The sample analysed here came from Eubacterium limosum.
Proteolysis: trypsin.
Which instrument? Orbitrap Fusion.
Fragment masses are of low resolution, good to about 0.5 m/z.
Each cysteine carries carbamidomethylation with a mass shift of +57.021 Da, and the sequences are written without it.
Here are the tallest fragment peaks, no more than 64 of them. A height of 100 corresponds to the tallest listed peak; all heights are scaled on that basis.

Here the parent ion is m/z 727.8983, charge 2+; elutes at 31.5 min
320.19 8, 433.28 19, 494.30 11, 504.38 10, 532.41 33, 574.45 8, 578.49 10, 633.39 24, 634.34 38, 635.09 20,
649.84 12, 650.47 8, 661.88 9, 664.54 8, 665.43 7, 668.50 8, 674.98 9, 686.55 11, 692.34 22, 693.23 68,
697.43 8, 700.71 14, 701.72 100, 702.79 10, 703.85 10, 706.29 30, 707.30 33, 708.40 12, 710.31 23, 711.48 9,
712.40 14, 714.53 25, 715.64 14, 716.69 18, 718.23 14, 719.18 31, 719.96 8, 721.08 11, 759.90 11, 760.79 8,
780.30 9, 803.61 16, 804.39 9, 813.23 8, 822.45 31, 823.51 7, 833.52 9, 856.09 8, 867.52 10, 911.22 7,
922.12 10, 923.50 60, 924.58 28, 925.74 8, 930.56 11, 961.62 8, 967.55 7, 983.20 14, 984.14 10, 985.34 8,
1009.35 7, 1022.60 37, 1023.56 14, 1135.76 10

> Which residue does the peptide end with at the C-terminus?
Lysine (K)

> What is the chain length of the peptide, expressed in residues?
A total of 13 residues.

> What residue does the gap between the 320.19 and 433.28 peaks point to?
The spacing of 113.09 matches leucine or isoleucine (L/I), whose residue mass is 113.08.

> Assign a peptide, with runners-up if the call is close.
GVYIVTVNDYLAK [99%]

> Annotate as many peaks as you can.
494.30 y4
822.45 y7
923.50 y8
1022.60 y9
1135.76 y10
649.84 y11²⁺
320.19 b3
433.28 b4
532.41 b5
633.39 b6
961.62 b9
714.53 b7-H2O
504.38 a5
719.18 precursor-H2O²⁺
715.64 b7-H2O+i
823.51 y7+i
924.58 y8+i
1023.56 y9+i

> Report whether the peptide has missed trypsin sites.
No.